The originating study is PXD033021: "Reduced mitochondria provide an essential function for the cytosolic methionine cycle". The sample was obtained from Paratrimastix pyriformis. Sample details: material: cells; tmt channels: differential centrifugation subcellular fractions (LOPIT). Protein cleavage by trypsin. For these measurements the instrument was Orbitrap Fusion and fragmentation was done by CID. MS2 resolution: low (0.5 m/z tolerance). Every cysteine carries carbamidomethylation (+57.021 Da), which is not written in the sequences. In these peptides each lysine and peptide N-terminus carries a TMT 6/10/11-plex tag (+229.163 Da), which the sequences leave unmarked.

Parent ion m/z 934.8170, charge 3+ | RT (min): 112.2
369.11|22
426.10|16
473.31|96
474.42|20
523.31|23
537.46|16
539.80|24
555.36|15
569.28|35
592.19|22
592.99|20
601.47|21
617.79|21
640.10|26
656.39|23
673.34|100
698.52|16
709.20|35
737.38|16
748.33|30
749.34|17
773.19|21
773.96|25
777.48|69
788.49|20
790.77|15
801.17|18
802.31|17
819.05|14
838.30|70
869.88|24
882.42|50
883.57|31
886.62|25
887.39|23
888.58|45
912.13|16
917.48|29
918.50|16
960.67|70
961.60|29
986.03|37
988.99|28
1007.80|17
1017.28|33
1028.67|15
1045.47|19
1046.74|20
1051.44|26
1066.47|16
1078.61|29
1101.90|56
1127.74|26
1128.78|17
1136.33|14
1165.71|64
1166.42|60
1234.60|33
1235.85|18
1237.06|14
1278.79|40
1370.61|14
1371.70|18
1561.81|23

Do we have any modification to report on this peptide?
No, there is none to report.

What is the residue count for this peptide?
23 amino acid residues.

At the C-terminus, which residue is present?
Lysine, symbol K.

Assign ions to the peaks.
473.31 y2 +PK; 601.47 y3 +Q; 748.33 y4 +F; 1045.47 y7 +PEA; 523.31 y7(2+); 773.96 y11(2+); 838.30 y13(2+) +AG; 1007.80 y17(2+); 592.19 b4; 788.49 b6 +PV; 960.67 b8 +TA; 1101.90 b20(2+); 1165.71 b21(2+) +Q; 474.42 y2 13C; 749.34 y4 13C; 961.60 b8 13C

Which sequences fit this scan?
SFGAPVTAPAAGEEENPEAFQPK, near certain

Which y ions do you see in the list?
y2, y3, y4, y7, y11, y13 and y17.